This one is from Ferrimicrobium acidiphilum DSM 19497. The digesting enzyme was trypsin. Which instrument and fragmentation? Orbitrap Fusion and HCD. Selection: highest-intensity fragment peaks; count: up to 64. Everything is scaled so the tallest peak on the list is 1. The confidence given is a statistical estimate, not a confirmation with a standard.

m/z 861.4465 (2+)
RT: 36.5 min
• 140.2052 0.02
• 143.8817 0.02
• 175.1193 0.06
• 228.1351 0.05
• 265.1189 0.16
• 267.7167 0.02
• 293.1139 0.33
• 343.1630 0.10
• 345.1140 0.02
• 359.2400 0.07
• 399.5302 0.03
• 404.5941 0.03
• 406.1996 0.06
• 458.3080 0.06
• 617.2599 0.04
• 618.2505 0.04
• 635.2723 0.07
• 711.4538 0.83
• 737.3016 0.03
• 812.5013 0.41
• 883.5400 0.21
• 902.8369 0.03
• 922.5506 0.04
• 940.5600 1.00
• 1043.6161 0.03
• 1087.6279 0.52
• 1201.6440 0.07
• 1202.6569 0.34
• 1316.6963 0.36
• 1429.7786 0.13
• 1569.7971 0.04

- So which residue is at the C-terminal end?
  R (arginine).

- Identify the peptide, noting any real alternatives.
  1. YELNDFGATPGVVALR, almost certain

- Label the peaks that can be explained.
  940.5600 -> y10, 711.4538 -> y7, 1087.6279 -> y11, 812.5013 -> y8, 1316.6963 -> y13, 1202.6569 -> y12, 293.1139 -> b2, 883.5400 -> y9, 265.1189 -> a2, 1429.7786 -> y14, 343.1630 -> LND internal, 359.2400 -> y3, 635.2723 -> b5, 175.1193 -> y1, 458.3080 -> y4, 406.1996 -> b3, 228.1351 -> LN internal, 922.5506 -> y10-18, 617.2599 -> b5-18

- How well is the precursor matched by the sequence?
  Calculated m/z: 861.4465; error: 0.0 ppm.